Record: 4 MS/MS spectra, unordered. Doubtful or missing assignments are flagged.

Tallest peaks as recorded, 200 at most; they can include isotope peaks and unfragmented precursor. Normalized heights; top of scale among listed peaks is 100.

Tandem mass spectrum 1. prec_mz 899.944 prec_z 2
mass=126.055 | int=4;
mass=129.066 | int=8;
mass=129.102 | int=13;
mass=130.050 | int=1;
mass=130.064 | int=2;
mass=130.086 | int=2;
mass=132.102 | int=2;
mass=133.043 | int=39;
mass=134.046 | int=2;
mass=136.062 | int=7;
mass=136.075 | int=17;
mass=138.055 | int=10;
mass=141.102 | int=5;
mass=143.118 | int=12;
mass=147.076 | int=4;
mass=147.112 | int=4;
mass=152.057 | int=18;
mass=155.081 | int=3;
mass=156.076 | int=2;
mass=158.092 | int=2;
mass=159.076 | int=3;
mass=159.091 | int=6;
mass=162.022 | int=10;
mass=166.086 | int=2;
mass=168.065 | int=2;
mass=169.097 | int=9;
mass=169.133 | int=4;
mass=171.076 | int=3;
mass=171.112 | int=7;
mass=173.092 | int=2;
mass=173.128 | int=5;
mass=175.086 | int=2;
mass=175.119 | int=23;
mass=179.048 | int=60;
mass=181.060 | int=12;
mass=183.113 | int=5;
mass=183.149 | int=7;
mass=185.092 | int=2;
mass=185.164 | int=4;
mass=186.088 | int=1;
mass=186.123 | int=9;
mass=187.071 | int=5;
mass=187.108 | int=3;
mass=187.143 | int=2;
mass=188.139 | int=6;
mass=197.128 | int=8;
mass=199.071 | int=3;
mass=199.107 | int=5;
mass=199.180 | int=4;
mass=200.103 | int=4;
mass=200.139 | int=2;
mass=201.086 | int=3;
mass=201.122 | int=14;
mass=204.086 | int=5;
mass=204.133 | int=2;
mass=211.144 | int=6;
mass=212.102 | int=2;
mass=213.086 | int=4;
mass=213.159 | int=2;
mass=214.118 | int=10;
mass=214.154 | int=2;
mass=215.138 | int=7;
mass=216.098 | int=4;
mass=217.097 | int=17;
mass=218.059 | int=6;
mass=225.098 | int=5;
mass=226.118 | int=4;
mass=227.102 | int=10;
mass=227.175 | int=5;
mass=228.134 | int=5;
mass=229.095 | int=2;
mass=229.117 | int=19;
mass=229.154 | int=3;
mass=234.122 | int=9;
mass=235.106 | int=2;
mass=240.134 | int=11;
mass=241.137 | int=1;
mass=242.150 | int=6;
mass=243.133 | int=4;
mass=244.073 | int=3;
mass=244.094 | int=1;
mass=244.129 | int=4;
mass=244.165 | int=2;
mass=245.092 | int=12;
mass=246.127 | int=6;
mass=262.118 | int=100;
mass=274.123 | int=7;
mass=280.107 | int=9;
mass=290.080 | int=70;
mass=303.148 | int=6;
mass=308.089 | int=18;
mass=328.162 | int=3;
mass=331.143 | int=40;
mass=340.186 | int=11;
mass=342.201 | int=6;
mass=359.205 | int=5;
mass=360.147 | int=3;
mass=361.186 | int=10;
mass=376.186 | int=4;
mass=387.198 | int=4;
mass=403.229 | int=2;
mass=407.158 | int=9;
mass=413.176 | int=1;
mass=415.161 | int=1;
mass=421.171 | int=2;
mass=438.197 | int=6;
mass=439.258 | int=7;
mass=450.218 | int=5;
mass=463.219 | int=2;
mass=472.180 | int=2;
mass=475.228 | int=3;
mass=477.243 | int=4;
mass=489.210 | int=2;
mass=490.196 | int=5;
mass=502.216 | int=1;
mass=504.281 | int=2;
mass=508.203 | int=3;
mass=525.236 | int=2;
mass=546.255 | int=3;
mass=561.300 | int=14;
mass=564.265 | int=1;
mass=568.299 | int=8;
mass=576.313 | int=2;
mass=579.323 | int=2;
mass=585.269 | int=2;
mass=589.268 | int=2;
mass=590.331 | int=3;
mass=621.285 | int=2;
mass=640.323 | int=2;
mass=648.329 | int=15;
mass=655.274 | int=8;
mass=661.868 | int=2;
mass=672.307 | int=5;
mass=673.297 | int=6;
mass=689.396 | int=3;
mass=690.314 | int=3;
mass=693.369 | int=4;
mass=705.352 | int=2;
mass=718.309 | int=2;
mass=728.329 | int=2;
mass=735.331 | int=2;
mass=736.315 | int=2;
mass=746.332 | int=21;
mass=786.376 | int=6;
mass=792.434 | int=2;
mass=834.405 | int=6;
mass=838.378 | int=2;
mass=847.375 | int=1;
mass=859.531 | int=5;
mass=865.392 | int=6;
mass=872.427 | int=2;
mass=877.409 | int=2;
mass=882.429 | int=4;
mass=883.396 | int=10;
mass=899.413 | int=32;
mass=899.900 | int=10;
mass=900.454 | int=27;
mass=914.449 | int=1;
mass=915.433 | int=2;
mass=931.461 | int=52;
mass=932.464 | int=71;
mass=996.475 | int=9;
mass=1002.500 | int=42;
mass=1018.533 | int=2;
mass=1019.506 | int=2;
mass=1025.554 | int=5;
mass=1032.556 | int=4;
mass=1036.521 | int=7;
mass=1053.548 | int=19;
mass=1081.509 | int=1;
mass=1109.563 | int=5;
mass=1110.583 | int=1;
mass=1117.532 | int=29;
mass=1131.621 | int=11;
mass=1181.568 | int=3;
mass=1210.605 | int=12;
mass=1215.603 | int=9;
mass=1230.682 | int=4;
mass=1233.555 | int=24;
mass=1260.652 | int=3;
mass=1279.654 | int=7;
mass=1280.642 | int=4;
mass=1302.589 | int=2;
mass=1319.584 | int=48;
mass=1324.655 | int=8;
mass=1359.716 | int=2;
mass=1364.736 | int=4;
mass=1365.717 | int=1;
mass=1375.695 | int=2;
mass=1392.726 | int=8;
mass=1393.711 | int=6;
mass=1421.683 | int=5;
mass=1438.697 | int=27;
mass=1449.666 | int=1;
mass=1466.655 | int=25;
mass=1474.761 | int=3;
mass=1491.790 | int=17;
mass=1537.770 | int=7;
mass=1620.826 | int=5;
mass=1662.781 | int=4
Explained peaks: 179.048 [y1 +C(+57.02)], 308.089 [y2 +E], 407.158 [y3 +V], 746.332 [y6 +PEI], 883.396 [y7 +H], 996.475 [y8 +L], 1109.563 [y9 +I], 1210.605 [y10 +T], 1324.655 [y11 +N], 1438.697 [y12 +N], 1537.770 [y13 +V], 262.118 [b2 +FN], 361.186 [b3 +V], 475.228 [b4 +N], 589.268 [b5 +N], 690.314 [b6 +T], 1053.548 [b9 +ILH], 1279.654 [b11 +PE], 640.323 [b11^2], 1392.726 [b12 +I], 1491.790 [b13 +V], 1620.826 [b14 +E], 290.080 [y2-H2O], 728.329 [y6-H2O], 865.392 [y7-H2O], 1421.683 [y12-NH3], 245.092 [b2-NH3], 672.307 [b6-H2O], 673.297 [b6-NH3], 786.376 [b7-NH3], 1036.521 [b9-NH3], 1375.695 [b12-NH3], 1474.761 [b13-NH3], 234.122 [a2], 1025.554 [a9], 1364.736 [a12], 328.162 [NVN internal], 340.186 [PEI internal], 342.201 [EIV internal], 477.243 [LHPE internal], 568.299 [PEIVE internal], 133.043 [imm(C(cam))], 134.046 [imm(C(cam)) M+1]
Call: FNVNNTILHPEIVEC(+57.02)
Est. probability: 99%
Molecular formula: C79H123N21O25S
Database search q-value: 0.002
Organism: Mus musculus
Peptide ends: one end was not made by the enzyme

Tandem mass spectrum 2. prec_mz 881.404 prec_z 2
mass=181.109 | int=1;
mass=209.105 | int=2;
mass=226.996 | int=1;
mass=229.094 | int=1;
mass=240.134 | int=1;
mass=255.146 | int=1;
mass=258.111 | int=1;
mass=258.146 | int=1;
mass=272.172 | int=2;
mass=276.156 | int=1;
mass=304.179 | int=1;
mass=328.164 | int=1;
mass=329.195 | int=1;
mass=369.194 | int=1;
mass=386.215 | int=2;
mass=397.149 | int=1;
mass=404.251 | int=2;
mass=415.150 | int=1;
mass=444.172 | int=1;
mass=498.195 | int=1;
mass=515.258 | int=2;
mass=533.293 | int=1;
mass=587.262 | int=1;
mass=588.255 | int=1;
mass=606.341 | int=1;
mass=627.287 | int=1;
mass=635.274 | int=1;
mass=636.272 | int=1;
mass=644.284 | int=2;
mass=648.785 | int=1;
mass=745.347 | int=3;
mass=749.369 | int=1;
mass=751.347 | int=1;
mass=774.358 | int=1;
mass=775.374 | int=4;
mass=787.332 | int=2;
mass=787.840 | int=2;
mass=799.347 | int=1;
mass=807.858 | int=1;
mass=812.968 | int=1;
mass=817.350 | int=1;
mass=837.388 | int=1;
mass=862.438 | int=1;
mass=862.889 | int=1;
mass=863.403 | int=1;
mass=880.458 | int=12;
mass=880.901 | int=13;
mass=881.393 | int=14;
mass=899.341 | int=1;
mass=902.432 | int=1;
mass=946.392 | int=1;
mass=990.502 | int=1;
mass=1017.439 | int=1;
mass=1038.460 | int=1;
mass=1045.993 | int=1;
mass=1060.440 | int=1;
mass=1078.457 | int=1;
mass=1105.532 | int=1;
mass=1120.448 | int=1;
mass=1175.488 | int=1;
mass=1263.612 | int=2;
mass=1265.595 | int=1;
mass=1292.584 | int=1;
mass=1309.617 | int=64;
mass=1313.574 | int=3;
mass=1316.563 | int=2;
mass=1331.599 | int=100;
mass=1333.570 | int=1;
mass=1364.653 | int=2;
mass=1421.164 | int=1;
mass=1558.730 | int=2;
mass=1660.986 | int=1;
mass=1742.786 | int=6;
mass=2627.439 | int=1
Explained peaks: 276.156 [y2 +EK], 404.251 [y3 +K], 533.293 [y4 +E], 749.369 [y6 +SE], 990.502 [y8 +QL], 1105.532 [y9 +D], 1263.612 [y11 +SA], 1364.653 [y12 +T], 1558.730 [y14 +GH], 837.388 [y15^2 +N(+0.98)], 397.149 [b4], 498.195 [b5 +T], 899.341 [b9], 807.858 [b15^2], 258.146 [y2-H2O], 880.901 [precursor^2]
Call: SN(+0.98)GHTSADQLSEEKEK isolated at M+1
Est. probability: 85%
Molecular formula: C70H113N21O32
Organism: Mus musculus

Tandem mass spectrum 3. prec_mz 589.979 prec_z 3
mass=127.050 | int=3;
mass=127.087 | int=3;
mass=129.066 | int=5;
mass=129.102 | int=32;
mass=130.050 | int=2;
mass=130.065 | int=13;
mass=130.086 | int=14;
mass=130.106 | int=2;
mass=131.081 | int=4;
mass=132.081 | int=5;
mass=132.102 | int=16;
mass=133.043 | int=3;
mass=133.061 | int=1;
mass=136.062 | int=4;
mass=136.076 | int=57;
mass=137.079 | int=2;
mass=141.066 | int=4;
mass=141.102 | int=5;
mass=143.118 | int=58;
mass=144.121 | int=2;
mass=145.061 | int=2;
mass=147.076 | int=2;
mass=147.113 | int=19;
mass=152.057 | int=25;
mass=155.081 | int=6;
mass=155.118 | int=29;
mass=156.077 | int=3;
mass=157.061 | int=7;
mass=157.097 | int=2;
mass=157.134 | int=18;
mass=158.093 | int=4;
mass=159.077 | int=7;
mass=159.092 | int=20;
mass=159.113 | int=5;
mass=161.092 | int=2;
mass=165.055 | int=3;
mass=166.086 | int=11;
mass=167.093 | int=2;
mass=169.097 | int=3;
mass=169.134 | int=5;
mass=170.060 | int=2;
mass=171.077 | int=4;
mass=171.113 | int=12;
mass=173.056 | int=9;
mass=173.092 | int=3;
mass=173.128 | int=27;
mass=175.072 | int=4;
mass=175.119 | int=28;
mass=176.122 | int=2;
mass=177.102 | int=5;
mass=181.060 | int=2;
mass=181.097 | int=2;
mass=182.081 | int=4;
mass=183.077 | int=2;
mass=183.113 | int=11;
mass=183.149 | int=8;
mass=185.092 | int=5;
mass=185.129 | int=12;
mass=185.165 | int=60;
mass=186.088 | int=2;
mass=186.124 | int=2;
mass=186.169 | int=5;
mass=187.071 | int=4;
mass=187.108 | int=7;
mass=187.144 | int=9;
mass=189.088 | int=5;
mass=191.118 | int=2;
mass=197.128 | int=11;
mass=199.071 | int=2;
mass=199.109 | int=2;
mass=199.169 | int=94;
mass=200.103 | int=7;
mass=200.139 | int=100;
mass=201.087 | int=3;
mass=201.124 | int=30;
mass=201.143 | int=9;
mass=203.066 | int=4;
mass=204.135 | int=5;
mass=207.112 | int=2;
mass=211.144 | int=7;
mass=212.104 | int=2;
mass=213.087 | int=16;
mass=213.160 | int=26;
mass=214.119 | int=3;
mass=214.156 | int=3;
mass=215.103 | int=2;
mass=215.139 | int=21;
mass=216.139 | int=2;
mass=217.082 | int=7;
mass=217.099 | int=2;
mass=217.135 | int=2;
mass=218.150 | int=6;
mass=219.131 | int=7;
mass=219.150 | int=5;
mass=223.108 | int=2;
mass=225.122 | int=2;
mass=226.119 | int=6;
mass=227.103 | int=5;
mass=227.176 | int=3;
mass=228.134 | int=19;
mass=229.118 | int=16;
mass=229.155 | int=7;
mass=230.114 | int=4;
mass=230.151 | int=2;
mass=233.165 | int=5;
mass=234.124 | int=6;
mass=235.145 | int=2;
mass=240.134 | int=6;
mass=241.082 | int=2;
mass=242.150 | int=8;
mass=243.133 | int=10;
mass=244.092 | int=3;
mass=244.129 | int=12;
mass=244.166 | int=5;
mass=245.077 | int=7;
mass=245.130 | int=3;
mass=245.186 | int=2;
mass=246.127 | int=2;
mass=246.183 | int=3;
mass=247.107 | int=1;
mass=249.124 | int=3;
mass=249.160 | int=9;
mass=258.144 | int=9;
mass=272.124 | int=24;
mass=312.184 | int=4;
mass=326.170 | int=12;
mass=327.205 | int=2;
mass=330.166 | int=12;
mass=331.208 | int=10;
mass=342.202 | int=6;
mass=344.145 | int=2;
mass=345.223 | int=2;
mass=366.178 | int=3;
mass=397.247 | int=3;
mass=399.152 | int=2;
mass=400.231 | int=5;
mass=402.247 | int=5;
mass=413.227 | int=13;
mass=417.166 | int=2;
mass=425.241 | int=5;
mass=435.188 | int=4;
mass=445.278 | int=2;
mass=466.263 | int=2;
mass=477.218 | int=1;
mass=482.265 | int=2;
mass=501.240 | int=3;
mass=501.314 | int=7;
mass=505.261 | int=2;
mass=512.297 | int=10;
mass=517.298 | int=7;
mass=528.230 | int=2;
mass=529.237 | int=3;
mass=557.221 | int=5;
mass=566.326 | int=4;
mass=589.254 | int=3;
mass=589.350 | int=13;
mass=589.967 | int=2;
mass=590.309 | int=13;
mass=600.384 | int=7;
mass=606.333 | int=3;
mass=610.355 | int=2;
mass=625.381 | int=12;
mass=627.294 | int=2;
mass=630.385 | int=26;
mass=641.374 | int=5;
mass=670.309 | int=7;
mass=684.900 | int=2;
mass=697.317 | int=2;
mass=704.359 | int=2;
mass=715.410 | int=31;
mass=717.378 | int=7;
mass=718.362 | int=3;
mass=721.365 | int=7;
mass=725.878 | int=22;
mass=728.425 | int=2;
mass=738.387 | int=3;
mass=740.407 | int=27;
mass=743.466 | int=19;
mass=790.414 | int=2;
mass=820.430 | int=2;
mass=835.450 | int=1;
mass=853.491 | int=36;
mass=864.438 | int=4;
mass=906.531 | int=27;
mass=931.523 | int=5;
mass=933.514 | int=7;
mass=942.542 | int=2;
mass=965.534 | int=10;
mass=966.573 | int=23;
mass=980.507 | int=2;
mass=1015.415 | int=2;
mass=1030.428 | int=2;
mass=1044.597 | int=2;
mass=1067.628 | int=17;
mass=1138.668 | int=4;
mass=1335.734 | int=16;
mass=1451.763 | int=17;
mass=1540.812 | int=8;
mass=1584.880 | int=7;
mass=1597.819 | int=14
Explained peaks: 175.119 [y1 +R], 312.184 [y2 +H], 413.227 [y3 +T], 512.297 [y4 +V], 625.381 [y5 +I], 740.407 [y6 +D], 853.491 [y7 +I], 966.573 [y8 +I], 1067.628 [y9 +T], 1138.668 [y10 +A], 1540.812 [y14], 228.134 [b2 +(+57.02)-GI], 501.240 [b5 +GTD], 158.093 [y1-NH3], 200.139 [a2], 176.122 [y1 M+1], 201.143 [a2 M+1]
Call: (+57.02)-GIGTDEATIIDIVTHR
Est. probability: 30%
Other possibilities: GIGTD(+57.02)EATIIDIVTHR - 25%; GIGTDE(+57.02)ATIIDIVTHR - 20%
Localization is not certain.

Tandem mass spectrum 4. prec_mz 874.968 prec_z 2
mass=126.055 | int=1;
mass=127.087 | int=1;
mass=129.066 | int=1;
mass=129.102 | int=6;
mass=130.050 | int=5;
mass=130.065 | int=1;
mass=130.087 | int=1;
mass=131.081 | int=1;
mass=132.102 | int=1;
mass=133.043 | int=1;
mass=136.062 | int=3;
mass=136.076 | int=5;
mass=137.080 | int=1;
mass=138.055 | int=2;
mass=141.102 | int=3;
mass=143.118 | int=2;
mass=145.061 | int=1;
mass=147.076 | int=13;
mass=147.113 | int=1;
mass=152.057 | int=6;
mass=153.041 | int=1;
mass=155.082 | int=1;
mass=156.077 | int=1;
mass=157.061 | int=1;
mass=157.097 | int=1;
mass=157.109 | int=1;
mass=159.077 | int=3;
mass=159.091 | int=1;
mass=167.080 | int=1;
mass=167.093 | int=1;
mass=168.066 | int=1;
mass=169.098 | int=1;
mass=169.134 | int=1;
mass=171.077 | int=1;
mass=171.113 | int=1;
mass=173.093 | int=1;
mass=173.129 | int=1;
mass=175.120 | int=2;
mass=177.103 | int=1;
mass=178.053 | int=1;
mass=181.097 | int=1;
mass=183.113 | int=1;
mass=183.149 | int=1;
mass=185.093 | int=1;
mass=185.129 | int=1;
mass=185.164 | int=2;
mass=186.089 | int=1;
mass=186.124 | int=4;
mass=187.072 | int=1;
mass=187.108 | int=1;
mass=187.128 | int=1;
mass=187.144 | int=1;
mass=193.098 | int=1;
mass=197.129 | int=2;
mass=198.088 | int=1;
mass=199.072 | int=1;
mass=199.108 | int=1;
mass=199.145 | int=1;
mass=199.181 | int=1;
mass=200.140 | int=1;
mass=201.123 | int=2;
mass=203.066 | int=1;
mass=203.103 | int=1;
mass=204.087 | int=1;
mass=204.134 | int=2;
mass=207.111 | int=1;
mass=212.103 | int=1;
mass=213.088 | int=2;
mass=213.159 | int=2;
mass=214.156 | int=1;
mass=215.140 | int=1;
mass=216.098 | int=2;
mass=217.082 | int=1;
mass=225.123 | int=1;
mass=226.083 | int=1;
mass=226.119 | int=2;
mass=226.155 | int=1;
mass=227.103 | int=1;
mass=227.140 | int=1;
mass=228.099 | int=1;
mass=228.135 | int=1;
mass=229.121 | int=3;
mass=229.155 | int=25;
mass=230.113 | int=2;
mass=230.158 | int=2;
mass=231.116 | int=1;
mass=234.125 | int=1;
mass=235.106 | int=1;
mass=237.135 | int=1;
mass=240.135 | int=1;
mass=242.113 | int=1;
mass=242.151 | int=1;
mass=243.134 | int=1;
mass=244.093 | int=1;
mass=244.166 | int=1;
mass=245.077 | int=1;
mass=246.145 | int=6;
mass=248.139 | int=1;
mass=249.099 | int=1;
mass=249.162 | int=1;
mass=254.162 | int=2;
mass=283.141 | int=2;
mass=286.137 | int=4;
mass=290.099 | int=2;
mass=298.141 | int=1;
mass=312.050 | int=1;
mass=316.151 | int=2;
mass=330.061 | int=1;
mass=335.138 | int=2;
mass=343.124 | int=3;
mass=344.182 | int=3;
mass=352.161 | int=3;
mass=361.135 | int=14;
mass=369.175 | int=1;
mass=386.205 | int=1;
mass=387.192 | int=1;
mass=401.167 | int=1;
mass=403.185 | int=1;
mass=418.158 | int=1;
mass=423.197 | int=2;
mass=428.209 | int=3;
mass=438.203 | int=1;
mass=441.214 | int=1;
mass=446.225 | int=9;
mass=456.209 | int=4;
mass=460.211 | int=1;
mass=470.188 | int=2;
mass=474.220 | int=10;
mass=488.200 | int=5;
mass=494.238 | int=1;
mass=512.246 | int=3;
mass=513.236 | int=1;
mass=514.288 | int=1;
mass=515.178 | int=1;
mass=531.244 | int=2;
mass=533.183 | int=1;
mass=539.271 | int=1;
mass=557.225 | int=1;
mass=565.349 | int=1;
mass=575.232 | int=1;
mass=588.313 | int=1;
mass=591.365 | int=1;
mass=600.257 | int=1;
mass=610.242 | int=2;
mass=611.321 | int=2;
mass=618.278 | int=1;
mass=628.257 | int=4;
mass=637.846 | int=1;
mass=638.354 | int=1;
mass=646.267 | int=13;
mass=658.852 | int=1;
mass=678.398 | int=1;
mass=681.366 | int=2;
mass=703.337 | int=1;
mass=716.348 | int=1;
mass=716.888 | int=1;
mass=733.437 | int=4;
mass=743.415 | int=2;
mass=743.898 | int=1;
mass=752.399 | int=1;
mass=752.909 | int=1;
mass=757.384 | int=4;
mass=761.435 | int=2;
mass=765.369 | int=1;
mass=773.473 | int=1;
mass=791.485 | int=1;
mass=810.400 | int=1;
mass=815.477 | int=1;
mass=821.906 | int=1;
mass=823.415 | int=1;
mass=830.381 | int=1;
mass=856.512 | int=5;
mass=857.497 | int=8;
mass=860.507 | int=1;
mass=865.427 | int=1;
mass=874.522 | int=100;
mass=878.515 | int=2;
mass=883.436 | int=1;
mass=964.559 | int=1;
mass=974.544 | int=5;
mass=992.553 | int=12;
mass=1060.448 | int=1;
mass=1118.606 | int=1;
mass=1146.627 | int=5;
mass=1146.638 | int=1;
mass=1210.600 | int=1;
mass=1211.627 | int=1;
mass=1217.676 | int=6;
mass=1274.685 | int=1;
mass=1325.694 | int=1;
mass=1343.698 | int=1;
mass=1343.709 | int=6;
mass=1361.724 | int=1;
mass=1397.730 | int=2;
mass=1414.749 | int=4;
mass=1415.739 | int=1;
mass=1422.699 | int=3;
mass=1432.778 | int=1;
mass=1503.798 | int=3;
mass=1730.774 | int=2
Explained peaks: 147.076 [y1 +Q], 246.145 [y2 +V], 757.384 [y9], 213.159 [b2 +VL], 591.365 [b6], 678.398 [b7 +S], 791.485 [b8 +L], 878.515 [b9 +S], 992.553 [b10 +N], 1146.627 [b12 +PG], 1217.676 [b13 +A], 1274.685 [b14 +G], 637.846 [b14^2], 1361.724 [b15 +S], 681.366 [b15^2], 1432.778 [b16 +A], 716.888 [b16^2], 1503.798 [b17 +A], 752.399 [b17^2], 129.066 [y1-H2O], 130.050 [y1-NH3], 228.135 [y2-H2O], 229.121 [y2-NH3], 703.337 [y16-H2O^2], 773.473 [b8-H2O], 860.507 [b9-H2O], 974.544 [b10-H2O], 1343.709 [b15-H2O], 1414.749 [b16-H2O], 743.898 [b17-NH3^2], 185.164 [a2], 964.559 [a10], 186.089 [GAG internal], 198.088 [AGS-H2O internal], 212.103 [SAA-H2O internal], 216.098 [AGS internal], 226.119 [PGA internal], 230.113 [SAA internal], 242.151 [LGA internal], 283.141 [PGAG internal], 441.214 [PGAGSA internal], 231.116 [SAA internal M+1]
Call: VLLGAHSLSNPGAGSAAVQ
Est. probability: 99%
Molecular formula: C75H125N23O25
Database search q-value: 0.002
Organism: Mus musculus
Peptide ends: one end was not made by the enzyme

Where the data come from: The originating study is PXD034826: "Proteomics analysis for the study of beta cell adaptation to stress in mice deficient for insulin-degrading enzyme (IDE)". The biological material was derived from Mus musculus. Islets (~100 per mouse) lysed in RIPA, ethanol-precipitated, reduced/alkylated (TCEP/CAA), trypsin digested; nanoLC on 50 cm C18 column, 180 min gradient, Q Exactive Plus, top-10 data-dependent HCD, triplicate injections. Digestion of the proteins employed trypsin. Where isotope peaks gave a fragment's charge, it was converted to its singly charged m/z.